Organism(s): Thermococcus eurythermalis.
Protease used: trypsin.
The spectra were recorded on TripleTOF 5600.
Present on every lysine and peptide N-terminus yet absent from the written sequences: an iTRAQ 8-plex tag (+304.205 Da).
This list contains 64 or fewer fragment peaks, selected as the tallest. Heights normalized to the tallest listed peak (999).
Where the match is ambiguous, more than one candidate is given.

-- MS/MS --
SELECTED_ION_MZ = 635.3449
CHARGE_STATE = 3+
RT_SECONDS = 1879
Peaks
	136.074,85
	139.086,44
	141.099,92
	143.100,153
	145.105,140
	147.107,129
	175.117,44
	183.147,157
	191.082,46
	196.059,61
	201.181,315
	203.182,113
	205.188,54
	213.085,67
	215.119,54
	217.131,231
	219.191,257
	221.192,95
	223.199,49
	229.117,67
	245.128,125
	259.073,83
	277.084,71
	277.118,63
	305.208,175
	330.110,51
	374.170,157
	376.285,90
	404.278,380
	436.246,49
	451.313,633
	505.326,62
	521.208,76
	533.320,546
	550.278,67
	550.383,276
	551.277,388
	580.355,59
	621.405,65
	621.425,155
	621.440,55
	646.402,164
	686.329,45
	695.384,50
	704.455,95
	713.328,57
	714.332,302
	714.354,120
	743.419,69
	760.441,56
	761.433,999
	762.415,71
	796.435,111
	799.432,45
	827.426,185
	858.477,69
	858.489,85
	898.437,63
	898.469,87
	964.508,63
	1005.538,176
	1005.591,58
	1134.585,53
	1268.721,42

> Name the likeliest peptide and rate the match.
MDYLAPITDEK [secure]

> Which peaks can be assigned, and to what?
* 451.313 = y1+
* 551.277 = b2+
* 827.426 = b4+
* 714.354 = b3+
* 796.435 = y4+
* 898.469 = b5+
* 136.074 = immonium Y
* 580.355 = y2+
* 695.384 = y3+
* 436.246 = b1+
* 799.432 = a4+
Probable co-eluting peptide: VEIDPFEM(+15.99)AVK [z=3] - b2+ 533.320, y2+ 550.383, b3+ 646.402, b4+ 761.433, b5+ 858.477, b7+ 1134.585